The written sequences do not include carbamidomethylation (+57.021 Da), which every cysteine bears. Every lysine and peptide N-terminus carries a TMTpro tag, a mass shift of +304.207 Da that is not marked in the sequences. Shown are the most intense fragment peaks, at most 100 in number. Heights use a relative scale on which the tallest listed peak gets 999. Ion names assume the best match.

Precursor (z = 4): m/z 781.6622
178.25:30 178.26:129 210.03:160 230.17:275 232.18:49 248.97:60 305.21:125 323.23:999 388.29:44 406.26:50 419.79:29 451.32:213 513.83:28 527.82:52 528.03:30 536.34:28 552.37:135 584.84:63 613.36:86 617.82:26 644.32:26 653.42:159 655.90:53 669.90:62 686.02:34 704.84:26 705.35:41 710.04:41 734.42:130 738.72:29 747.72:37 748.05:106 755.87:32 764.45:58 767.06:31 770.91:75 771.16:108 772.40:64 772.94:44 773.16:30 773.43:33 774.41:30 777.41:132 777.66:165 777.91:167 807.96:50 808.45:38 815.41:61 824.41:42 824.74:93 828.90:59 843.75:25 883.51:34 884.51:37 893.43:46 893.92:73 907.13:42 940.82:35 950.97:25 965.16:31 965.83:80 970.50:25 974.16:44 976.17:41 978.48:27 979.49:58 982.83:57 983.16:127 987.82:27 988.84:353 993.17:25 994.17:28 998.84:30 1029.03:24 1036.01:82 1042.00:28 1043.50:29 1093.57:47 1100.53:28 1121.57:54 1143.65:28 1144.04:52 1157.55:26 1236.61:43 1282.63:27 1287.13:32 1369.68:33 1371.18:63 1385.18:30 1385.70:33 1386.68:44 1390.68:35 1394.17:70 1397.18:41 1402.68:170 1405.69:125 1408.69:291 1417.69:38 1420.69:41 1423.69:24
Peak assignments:
whole tag: 305.21
b(1): 406.26
b(2)^2: 419.79
y(1): 451.32
b(4)^2: 527.82
y(2): 552.37
b(5)^2: 584.84
b(6)^2: 613.36
y(9)^2: 617.82
y(3): 653.42
b(7)^2: 669.90
y(11)^2: 704.84
y(11)^2 iso1: 705.35
b(8)^2: 734.42
p-NH3^4: 777.41
p-NH3^4 iso1: 777.66
p-NH3^4 iso2: 777.91
b(9)^2: 807.96
y(13)^2: 828.90
y(14)^2: 893.43
y(14)^2 iso1: 893.92
y(16)^2: 978.48
y(11)-H2O: 1390.68
y(11): 1408.69
First choice: TKSENGLEFTSSGSANTETTK with a sodium ion in place of a proton (+21.982 Da); the site is not settled (90%)
Precursor neutral mass: 3122.620 Da

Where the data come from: The biological source of the sample is Mus musculus. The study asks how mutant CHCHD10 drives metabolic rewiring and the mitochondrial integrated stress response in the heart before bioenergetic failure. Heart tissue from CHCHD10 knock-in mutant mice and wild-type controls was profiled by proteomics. The sample: material: heart. The protease here was trypsin. Spectra were acquired by HCD fragmentation; the instrument was Orbitrap Fusion Lumos.